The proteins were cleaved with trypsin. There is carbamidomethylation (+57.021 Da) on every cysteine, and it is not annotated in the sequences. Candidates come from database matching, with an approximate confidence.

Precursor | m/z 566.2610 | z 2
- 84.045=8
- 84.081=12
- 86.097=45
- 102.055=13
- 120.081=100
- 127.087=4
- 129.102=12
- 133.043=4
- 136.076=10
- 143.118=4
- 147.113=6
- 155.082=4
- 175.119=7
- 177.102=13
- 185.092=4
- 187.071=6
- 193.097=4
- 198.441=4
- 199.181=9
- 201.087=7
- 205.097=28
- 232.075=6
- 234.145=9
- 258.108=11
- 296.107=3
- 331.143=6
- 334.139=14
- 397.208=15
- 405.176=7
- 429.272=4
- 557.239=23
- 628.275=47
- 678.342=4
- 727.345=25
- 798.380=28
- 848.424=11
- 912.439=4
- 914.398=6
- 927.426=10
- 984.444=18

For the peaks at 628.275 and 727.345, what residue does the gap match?
Gap 99.070: valine (V), residue mass 99.068.

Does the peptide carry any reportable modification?
No modification to report.

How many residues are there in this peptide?
Residue count: 10.

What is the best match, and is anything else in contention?
FGEAVACYSK
ID confidence: secure
Other contenders: none found

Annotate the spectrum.
imm. F: 120.081
y5+: 628.275
y7+: 798.380
b2+: 205.097
y6+: 727.345
y4+: 557.239
y9+: 984.444
y3+: 397.208
b3+: 334.139
a2+: 177.102
imm. E: 102.055
imm. K-NH3: 84.081
y1-H2O+: 129.102
internal GEA: 258.108
y8+: 927.426
imm. Y: 136.076
y2+: 234.145
imm. E-H2O: 84.045
internal EA: 201.087
b4+: 405.176
y1+: 147.113
internal GE: 187.071
internal AC: 232.075
internal VAC: 331.143
imm. C(cam): 133.043